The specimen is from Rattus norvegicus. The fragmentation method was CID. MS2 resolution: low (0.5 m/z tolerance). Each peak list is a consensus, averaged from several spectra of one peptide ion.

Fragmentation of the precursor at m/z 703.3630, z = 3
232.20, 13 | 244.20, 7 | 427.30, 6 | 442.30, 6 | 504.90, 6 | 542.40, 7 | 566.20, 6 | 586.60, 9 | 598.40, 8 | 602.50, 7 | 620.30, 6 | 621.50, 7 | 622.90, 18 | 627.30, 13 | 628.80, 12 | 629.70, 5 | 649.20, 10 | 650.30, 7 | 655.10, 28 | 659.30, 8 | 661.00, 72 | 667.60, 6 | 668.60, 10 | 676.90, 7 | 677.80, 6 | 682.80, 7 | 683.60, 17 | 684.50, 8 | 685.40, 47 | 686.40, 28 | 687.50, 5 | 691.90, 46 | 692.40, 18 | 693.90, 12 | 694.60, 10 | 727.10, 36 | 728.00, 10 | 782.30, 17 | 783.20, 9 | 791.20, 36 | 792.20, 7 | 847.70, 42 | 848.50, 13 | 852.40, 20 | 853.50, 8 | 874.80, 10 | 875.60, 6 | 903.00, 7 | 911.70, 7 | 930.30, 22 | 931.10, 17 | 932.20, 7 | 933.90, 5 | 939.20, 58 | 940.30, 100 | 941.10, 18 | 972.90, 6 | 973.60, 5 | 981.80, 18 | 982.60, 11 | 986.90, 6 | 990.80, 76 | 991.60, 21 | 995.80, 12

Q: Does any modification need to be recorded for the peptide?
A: No reportable modification.

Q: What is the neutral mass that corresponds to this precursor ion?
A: 2107.067 Da, found by subtracting 1.00728 from the m/z and multiplying the difference by 3.

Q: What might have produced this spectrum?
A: {"KTGQLQGSHYRPSAVHEGR": "99%"}

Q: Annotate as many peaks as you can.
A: y2+ at 232.20; y8+ at 852.40; y10++ at 586.60; y11++ at 655.10; y13++ at 727.10; y14++ at 791.20; y15++ at 847.70; y16++ at 911.70; y17++ at 940.30; y17+++ at 627.30; y18++ at 990.80; y18+++ at 661.00; b11++ at 628.80; b16++ at 874.80; b17++ at 939.20; y8+ iso1 at 853.50

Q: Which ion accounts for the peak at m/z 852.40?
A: The peak at m/z 852.40 is y8+: the last 8 residues (PSAVHEGR), charge 1+.